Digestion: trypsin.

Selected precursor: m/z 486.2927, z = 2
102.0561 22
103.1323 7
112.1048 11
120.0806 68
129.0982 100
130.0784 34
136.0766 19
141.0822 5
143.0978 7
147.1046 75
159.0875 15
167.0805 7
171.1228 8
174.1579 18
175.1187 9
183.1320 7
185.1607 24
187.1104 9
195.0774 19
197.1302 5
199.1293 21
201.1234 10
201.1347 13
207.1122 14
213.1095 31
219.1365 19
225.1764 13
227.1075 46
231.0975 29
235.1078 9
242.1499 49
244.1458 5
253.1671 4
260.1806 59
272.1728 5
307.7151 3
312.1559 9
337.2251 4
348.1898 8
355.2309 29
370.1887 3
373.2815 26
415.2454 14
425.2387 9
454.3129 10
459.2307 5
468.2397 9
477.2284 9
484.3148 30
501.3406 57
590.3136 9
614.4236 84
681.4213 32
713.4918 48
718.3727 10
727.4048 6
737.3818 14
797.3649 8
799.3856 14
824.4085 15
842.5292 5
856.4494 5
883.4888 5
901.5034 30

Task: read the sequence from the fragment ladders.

Neutral precursor mass: 970.571 Da, from m/z 486.2927 at charge 2+.

y fragments, read from the C-terminus, starting with one water and one proton (19.018):
y 373.2815: +354.2637 = a gap of unknown composition
y 501.3406: +128.0591 = Q
y 614.4236: +113.0830 = L/I
y 713.4918: +99.0682 = V
y 842.5292: +129.0374 = E
MH+ minus the last y ion: 129.05 = E

Partial sequence: EEVLQ<gap 354.2637>. L = Leu or Ile.

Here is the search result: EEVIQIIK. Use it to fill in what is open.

354.2637 = IIK (calculated 354.263)
The whole peptide comes to 970.570 Da, against 970.571 measured.

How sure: almost certain, 98%
Explained peaks: 102.0561 [a(1)] | 231.0975 [a(2)] | 307.7151 [y(5)(2+)] | 355.2309 [internal IQI] | 373.2815 [y(3)] | 484.3148 [y(4)-17] | 501.3406 [y(4)] | 614.4236 [y(5)] | 713.4918 [y(6)] | 842.5292 [y(7)]